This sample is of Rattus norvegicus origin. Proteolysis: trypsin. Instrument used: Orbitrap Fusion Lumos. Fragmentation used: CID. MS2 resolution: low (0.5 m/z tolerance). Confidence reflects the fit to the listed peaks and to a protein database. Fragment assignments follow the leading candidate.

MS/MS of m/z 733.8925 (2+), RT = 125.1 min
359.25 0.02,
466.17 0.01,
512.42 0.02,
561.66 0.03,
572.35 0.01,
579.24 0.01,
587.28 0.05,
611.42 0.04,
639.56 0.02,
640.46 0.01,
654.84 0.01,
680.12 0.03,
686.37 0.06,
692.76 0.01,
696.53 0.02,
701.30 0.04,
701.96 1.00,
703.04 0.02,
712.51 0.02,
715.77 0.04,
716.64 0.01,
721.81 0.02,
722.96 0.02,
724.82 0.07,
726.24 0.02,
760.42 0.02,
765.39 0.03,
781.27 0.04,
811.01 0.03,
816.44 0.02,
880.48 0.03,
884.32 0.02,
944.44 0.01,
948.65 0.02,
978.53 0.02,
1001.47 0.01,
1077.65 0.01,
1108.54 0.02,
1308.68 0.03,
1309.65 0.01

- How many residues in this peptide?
  Peptide length = 8 residues.

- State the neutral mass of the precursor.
  It comes to 1465.770 Da, via (m/z − 1.00728) × 2.

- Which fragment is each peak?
  765.39 [y4] | 880.48 [y5] | 1108.54 [y7] | 587.28 [b3] | 944.44 [b6] | 978.53 [y6-NH3] | 724.82 [p-H2O++]

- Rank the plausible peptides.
  [TMT6plex]-ELDDELM[Oxidation]K[TMT6plex] 0.90

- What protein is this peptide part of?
  Ketimine reductase mu-crystallin (Crym, Q9QYU4), residues 234 to 241.

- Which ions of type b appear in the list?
  b3 and b6.

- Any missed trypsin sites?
  There are none.

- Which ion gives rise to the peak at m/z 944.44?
  The annotation at m/z 944.44 is b6, which stands for the first 6 residues (ELDDEL), charge 1+.